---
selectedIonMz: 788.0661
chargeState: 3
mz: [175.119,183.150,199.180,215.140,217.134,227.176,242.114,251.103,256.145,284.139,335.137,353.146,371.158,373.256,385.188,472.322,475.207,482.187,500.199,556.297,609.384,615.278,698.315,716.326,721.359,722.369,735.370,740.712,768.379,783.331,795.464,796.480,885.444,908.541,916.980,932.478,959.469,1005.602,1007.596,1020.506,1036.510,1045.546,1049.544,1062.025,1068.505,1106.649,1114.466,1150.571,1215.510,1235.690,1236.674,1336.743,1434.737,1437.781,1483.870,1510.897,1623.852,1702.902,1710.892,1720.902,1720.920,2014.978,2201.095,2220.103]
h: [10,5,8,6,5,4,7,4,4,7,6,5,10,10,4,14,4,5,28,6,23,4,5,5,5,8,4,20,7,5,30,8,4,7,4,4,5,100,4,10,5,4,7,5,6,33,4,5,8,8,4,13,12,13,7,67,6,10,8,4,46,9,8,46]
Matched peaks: 175.119 y1+, 242.114 internal-PGS, 256.145 internal-PW-CO, 284.139 internal-PW, 371.158 internal-PGSE, 373.256 y3+, 385.188 internal-PWT, 472.322 y4+, 500.199 internal-PGSEE, 609.384 y5+, 615.278 internal-PWTTE, 716.326 internal-PWTTET, 740.712 y19+++, 795.464 y6+, 908.541 y7+, 916.980 y15-NH3++, 1005.602 y8+, 1062.025 y18++, 1106.649 y9+, 1235.690 y10+, 1336.743 y11+, 1437.781 y12+, 1623.852 y13+, 1702.902 y14-H2O+, 1720.920 y14+, 2220.103 y19+
Best hit: AAPGSEEPWTTETPIWHVVVR [confident, 99%]
Chemical formula: C108H160N28O32; Mass error: +0.5 ppm; Explained intensity: 62%; Protein: MARVEL domain-containing protein (SMACR_07127, A0A8S8ZWL3); Measured neutral mass: 2361.176 Da

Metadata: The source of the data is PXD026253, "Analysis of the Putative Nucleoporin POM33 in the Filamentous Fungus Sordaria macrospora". Material from Sordaria macrospora was analysed. Experimental condition: material: mycelium; medium: biomalt maize medium (BMM), liquid; time: 3 days growth; extract: anti-TagRFP-T pulldown, in-gel tryptic digest. Proteins were digested with trypsin. Instrument for these spectra: Q Exactive HF. Processing: isotope clusters collapsed and converted to charge 1; other peaks left as measured.